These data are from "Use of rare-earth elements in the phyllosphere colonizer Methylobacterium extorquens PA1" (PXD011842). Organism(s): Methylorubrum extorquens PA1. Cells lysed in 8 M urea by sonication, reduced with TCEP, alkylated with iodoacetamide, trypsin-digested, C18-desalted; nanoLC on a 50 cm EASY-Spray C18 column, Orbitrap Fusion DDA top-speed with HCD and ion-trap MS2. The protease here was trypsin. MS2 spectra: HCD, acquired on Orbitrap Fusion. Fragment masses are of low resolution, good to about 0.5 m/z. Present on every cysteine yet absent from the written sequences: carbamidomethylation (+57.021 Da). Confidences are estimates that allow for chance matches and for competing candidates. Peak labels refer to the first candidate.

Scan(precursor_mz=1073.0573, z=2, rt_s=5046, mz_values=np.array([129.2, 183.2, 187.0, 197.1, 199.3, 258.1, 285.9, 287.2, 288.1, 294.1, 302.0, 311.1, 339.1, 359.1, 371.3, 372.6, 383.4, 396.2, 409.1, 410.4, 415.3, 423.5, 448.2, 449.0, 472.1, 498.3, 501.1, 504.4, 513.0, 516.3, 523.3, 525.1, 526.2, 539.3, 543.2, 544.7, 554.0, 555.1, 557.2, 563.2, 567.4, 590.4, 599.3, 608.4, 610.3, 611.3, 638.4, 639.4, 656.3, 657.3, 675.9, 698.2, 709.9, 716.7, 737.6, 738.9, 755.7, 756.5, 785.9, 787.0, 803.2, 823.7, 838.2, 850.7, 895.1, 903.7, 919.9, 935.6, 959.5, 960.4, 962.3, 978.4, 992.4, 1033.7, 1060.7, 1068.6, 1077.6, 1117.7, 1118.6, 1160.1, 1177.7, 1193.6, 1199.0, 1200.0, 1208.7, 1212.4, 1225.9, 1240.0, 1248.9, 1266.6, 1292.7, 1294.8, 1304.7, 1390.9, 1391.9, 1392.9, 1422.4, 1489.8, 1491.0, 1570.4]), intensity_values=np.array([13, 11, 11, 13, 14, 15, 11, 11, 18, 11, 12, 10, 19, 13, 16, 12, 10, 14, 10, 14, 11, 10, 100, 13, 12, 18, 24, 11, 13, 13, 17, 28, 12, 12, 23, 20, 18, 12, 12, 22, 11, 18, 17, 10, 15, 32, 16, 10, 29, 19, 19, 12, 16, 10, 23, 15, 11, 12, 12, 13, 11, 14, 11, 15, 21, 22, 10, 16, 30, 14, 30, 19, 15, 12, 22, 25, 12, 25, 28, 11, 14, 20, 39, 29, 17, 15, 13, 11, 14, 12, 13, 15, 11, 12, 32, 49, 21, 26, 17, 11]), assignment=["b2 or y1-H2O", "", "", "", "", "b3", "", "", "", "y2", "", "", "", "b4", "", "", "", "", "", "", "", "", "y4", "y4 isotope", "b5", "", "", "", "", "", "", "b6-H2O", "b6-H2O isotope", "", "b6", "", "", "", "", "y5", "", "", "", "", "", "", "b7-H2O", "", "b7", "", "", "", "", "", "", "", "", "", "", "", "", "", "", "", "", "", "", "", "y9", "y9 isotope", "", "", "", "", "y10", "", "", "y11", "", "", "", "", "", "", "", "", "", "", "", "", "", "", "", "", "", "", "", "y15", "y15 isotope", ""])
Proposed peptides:
- AGETLALVSDAGTPLVSDPGFK (firm)
Modifications: none; Elemental formula: C95H153N23O33; Monoisotopic mass: 2144.1001 Da; Error: -0.0 ppm; Matched intensity: 26%